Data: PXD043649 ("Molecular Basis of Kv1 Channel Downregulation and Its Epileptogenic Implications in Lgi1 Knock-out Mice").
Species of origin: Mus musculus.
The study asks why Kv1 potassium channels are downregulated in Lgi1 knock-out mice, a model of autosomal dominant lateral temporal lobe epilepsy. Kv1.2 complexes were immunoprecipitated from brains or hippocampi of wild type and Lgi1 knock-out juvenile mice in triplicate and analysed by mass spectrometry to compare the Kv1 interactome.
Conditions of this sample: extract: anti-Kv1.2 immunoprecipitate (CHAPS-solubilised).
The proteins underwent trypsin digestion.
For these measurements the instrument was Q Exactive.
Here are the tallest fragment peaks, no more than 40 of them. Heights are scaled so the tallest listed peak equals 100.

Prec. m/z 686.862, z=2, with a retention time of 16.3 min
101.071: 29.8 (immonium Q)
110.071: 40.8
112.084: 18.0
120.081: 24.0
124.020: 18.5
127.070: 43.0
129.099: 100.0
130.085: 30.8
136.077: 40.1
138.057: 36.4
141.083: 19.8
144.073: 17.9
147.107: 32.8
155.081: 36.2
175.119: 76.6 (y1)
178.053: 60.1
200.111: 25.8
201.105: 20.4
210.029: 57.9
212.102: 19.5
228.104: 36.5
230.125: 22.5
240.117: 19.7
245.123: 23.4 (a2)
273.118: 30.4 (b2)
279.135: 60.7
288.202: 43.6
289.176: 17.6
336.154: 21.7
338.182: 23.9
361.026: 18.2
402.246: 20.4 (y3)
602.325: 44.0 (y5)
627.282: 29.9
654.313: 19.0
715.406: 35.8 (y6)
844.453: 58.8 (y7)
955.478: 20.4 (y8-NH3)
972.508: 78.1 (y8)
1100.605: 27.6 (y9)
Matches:
1. [+57.0215]-NTKQEIAEINR | 0.65
Precursor neutral mass: 1371.709 Da